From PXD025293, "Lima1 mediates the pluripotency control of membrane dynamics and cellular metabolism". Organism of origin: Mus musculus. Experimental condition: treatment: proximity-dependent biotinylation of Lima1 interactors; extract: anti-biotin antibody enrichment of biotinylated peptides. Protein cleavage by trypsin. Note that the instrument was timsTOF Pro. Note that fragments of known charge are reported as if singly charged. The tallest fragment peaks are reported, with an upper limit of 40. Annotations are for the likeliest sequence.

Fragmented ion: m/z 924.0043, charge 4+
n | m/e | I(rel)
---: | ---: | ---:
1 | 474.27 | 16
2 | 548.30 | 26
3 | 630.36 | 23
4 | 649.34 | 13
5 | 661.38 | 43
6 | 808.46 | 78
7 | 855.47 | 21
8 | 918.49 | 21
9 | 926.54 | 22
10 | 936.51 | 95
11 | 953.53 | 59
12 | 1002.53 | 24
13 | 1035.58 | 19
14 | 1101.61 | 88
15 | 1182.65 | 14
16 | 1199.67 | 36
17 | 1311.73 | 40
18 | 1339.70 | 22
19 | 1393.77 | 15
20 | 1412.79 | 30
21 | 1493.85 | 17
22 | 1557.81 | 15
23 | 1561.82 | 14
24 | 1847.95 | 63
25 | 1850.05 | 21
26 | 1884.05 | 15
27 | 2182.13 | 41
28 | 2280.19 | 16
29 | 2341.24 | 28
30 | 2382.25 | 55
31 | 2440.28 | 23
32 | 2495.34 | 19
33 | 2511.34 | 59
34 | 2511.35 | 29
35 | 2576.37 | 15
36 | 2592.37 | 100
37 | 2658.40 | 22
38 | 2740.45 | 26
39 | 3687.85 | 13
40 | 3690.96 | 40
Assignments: y6 (548.30), y7 +L (661.38), y8 +F (808.46), y9 +Q (936.51), y10 +V (1035.58), y11 +F (1182.65), y20 (2182.13), y22 +TV (2382.25), y23 +L (2495.34), y24 +P (2592.37), b6 (630.36), b8 +PQ (855.47), b10 +VF (1101.61), b12 +PL (1311.73), b13 +T (1412.79), b21 (2341.24), b22 +V (2440.28), b23 +A (2511.35), b24 +F (2658.40), y9-18 (918.49), b14-18 (1493.85), b25-17 (2740.45)
Call: AGLM(+15.99)LKPQVFPLTVTNRPVM(+15.99)DVAFVQFLASVSGK
ID confidence: 90%
PTMs: oxidation on M4 and oxidation on M20
Molecular formula: C169H274N42O46S2
Precursor mass error: +1.3 ppm
Share of listed intensity explained: 64%
Backbone bonds with an ion: 15 of 33
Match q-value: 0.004
Observed mass: 3691.988 Da
Residues whose order the peaks leave open: A1-K6, P7-Q8, V9-F10, T15-D21, A29-K34